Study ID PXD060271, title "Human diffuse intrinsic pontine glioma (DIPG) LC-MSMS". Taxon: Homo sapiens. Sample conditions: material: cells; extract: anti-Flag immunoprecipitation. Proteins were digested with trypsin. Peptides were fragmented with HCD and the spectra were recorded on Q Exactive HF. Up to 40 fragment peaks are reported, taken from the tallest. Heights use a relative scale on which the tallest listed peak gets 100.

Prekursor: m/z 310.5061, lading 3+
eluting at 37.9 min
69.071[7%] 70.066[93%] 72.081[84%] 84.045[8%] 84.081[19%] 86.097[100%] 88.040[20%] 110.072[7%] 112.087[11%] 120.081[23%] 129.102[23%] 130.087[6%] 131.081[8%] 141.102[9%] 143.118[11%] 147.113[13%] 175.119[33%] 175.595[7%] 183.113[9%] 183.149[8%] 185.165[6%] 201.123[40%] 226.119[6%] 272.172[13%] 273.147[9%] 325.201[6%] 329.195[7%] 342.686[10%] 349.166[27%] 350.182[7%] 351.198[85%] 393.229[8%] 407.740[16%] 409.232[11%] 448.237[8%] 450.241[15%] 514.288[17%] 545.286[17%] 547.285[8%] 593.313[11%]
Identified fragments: 175.119 (y1 +R); 349.166 (y2 +C(+71.04)); 448.237 (y3 +V); 545.286 (y4 +P); 273.147 (y4^2+); 351.198 (y5^2+ +R); 407.740 (y6^2+ +I); 342.686 (y5-NH3^2+); 88.040 (a1); 201.123 (a2); 70.066 (immonium P); 72.081 (immonium V); 86.097 (immonium L/I); 112.087 (immonium R-NH3)
ID: DIRPVC(+71.04)R [90%]
PTMs: propionamide on C6
Theoretical neutral mass: 928.4913 Da
Precursor mass error: +5.6 ppm
Explained intensity: 67%
Bond coverage: 6 of 6
Source protein: ATP-dependent RNA helicase DDX39A (DDX39A, O00148)
Observed mass: 928.496 Da
Order not fixed by the main ion series: none